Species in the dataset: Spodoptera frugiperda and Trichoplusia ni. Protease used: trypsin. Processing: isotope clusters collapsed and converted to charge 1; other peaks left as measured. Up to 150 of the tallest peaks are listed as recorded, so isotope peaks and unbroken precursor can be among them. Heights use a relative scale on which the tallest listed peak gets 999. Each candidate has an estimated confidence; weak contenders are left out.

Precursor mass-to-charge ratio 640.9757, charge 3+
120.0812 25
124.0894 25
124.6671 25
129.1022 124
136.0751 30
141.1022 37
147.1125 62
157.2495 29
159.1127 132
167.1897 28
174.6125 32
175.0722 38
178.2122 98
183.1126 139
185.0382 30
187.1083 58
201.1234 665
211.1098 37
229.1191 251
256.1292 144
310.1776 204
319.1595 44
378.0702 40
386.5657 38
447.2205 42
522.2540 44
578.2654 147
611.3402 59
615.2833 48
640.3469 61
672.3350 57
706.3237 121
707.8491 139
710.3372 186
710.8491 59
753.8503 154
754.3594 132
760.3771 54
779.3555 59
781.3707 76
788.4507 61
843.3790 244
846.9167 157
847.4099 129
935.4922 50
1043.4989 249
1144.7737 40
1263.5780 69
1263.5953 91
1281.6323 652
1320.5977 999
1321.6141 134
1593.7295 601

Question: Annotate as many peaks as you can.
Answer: y1+ +K (147.11), y3+ +GD (319.16), y4+ +Q (447.22), y5+ +M (578.27), y6+ +Q (706.32), y7+ +H (843.38), y9+ +SL (1043.50), y9++ (522.25), y11+ +GY (1263.58), y12+ +G (1320.60), y13++ +V (710.34), y14++ +S (753.85), y15+ +S (1593.73), y16++ +V (846.92), b2+ +EV (229.12), b13++ (672.34), y1-H2O+ (129.10), b2-H2O+ (211.11), b3-H2O+ (310.18), a2+ (201.12), internal-VS-CO (159.11), internal-SS (175.07), internal-VS (187.11), immonium Y (136.08)

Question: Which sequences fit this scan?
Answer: EVVSSVGGYSLHQMQGDK
Reliability: 0.99

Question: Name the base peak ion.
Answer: The signal at m/z 1320.5977 corresponds to y12+, namely the last 12 residues (GGYSLHQMQGDK), charge 1+.

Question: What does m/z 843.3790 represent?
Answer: m/z: 843.3790 | Ion: y7+ | Description: the last 7 residues (HQMQGDK), charge 1+